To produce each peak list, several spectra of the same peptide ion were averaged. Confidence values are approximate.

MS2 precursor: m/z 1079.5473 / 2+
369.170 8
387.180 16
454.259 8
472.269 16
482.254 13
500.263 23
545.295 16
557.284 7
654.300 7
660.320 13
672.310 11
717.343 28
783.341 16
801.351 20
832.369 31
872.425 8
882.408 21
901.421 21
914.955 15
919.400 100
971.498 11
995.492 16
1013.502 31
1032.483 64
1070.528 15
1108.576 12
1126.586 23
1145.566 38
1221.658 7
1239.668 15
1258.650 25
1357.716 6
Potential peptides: {"ESLGIGDEVLLLSDGN(+0.98)GELAR": 0.99}
PTMs: deamidation on N16
Elemental formula: C91H152N24O36
Calculated monoisotopic mass: 2157.0801 Da
Matched intensity: 94%
Cleavages seen: 15 of 20
Order taken from the database: E1-S2, G17-R21
Peak assignments:
369.170 8 b4-H2O+
387.180 16 b4+
454.259 8 unknown
472.269 16 a5+
482.254 13 b5-H2O+
500.263 23 b5+
545.295 16 y5+
557.284 7 b6+
654.300 7 b7-H2O+
660.320 13 y6+
672.310 11 b7+
717.343 28 y7+
783.341 16 b8-H2O+
801.351 20 b8+
832.369 31 y8+
872.425 8 unknown
882.408 21 b9-H2O+
901.421 21 unknown
914.955 15 y18++
919.400 100 y9+
971.498 11 y19++
995.492 16 b10-H2O+
1013.502 31 b10+
1032.483 64 y10+
1070.528 15 precursor-H2O++
1108.576 12 b11-H2O+
1126.586 23 b11+
1145.566 38 y11+
1221.658 7 b12-H2O+
1239.668 15 b12+
1258.650 25 y12+
1357.716 6 y13+

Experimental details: The sample material stems from Zea mays. The fragments were produced by CID.